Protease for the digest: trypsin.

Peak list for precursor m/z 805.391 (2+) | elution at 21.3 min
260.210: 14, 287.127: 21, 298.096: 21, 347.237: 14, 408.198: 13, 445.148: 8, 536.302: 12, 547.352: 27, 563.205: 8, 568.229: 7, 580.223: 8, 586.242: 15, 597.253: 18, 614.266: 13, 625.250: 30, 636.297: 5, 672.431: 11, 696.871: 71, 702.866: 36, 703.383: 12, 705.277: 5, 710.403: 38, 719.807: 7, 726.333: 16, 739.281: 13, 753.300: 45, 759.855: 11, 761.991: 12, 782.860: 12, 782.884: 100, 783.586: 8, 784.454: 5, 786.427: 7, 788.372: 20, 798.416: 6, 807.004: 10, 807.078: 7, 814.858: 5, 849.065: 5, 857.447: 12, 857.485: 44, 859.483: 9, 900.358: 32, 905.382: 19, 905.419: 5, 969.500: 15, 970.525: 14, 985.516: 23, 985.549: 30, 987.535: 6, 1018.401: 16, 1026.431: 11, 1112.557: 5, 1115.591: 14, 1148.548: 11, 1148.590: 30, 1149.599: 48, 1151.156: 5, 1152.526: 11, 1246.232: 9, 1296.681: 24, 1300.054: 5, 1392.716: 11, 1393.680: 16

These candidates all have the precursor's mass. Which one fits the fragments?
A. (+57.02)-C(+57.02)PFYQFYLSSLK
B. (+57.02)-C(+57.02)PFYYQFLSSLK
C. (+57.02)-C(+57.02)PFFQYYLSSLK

A, peptide (+57.02)-C(+57.02)PFYQFYLSSLK. Matched b and y ions stand at 10 for A, 6 for B and 6 for C.

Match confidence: 90%
Fragment matches: 547.352 = y5, 710.403 = y6, 857.485 = y7, 985.549 = y8, 1148.590 = y9, 1392.716 = y11, 696.871 = y11++, 625.250 = b4, 753.300 = b5, 900.358 = b6, 597.253 = a4